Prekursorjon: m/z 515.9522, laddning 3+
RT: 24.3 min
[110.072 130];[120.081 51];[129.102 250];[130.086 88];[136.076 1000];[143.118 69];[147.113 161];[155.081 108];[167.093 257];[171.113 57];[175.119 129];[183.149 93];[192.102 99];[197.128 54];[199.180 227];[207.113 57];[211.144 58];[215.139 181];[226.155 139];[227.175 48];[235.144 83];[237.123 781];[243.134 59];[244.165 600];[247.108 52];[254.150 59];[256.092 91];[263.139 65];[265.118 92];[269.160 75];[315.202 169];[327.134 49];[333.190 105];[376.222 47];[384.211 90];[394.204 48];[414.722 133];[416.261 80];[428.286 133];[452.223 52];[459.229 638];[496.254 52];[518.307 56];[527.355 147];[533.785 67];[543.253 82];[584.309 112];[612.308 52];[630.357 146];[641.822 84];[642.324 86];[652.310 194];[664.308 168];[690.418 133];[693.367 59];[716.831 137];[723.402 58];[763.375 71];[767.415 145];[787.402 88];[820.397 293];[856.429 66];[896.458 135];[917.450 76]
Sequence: (cam)-HKEIGAYYVLAPK, 35%; else HK(cam)EIGAYYVLAPK, 25%; else H(cam)KEIGAYYVLAPK, 15%
The fragments leave the site open.
Measured neutral mass: 1544.835 Da
Peak assignments under the best match: 110.072 [imm. H]; 129.102 [y1-H2O]; 130.086 [y1-NH3]; 136.076 [imm. Y]; 147.113 [y1]; 167.093 [a1]; 226.155 [y2-H2O]; 244.165 [y2]; 315.202 [y3]; 376.222 [int(YVL)]; 428.286 [y4]; 452.223 [b3]; 527.355 [y5]; 690.418 [y6]; 693.367 [b6]; 856.429 [b7]

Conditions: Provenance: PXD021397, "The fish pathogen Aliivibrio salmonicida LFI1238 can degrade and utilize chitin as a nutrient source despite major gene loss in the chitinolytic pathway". This sample is of Aliivibrio salmonicida LFI1238 origin. Experimental condition: strain: LFI1238; medium: minimal medium with 1% beta-chitin as sole carbon source; time: mid-exponential phase. Proteolysis was carried out with trypsin. The spectra come from Q Exactive, and fragmentation was by HCD.